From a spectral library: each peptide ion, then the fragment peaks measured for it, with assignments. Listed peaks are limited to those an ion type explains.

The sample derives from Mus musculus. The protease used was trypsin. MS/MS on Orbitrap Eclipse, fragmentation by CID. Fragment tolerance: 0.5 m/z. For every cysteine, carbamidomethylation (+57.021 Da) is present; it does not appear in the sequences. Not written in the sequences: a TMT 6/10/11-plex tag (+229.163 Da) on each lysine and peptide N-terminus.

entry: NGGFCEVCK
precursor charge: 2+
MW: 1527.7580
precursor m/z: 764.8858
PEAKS
344.20 : 42 <b1> | 376.27 : 89 <y1> | 401.29 : 19 <b2> | 458.18 : 23 <b3> | 536.24 : 100 <y2> | 577.36 : 26 <a4> | 605.23 : 42 <b4> | 635.29 : 68 <y3> | 894.24 : 49 <b6> | 924.23 : 42 <y5>
993.38 : 42 <b7> | 1185.50 : 20 <y8>
Certainty: 0.99

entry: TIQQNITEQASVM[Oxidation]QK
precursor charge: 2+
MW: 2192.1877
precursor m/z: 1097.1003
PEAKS
444.25 : 33 <b2> | 572.33 : 37 <b3> | 700.40 : 43 <b4> | 814.36 : 82 <b5> | 837.39 : 47 <y5> | 908.42 : 42 <y6> | 927.42 : 100 <b6> | 1028.47 : 40 <b7> | 1036.52 : 67 <y7> | 1157.62 : 78 <b8>
1266.52 : 85 <y9> | 1285.62 : 75 <b9> | 1356.81 : 88 <b10> | 1524.79 : 50 <b12-18> | 1542.63 : 58 <b12>
Certainty: 0.99